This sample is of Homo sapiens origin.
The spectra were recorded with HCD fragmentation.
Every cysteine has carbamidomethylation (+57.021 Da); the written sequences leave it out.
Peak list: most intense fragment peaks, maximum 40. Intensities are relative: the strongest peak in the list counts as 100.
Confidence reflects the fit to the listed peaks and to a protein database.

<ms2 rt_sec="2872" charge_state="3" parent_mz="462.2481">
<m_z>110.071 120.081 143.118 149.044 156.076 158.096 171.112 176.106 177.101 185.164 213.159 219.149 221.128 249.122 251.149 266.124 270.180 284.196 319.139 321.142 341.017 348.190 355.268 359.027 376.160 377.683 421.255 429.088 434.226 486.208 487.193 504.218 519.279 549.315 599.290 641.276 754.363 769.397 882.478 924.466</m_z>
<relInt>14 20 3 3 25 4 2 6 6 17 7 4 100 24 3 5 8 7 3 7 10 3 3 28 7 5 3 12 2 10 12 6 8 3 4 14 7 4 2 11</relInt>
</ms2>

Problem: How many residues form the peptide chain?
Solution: A total of 12 residues.

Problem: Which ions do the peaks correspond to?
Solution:
* 156.076 = y1 +H
* 319.139 = y2 +Y
* 376.160 = y3 +G
* 504.218 = y4 +Q
* 641.276 = y5 +H
* 321.142 = y5^2+
* 754.363 = y6 +L
* 377.683 = y6^2+
* 434.226 = y7^2+ +L
* 924.466 = y8 +G
* 519.279 = y9^2+ +L
* 249.122 = b2 +TF
* 348.190 = b3 +V
* 486.208 = y4-H2O
* 487.193 = y4-NH3
* 221.128 = a2
* 143.118 = internal-LG-CO
* 171.112 = internal-LG
* 185.164 = internal-VL-CO
* 213.159 = internal-VL
* 251.149 = internal-LH
* 266.124 = internal-HQ
* 270.180 = internal-VLG
* 284.196 = internal-LGL
* 421.255 = internal-GLLH
* 110.071 = imm(H)
* 120.081 = imm(F)

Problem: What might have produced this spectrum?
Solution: TFVLGLLHQGYH 0.99

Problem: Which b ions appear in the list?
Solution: b2 and b3.

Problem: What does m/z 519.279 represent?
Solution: The ion y9^2+ accounts for m/z 519.279: the last 9 residues (LGLLHQGYH), charge 2+.

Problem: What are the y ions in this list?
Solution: y1, y2, y3, y4, y5, y6, y7, y8 and y9.